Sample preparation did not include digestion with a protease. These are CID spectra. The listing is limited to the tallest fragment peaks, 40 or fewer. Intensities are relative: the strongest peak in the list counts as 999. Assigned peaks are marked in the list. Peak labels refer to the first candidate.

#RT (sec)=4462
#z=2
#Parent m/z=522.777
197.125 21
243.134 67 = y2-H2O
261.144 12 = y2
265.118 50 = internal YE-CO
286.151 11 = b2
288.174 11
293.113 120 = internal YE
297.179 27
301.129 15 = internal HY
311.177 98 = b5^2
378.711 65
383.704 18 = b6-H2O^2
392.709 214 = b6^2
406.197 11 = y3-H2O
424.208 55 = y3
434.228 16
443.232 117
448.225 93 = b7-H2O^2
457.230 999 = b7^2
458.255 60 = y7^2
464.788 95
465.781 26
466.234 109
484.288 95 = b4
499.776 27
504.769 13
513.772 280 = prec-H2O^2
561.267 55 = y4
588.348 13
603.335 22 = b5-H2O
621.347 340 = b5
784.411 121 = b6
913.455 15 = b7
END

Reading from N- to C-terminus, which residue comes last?
Leucine or isoleucine, written L/I.

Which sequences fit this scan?
ERVVHYEI (prob. 0.99)

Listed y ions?
y2, y3, y4 and y7.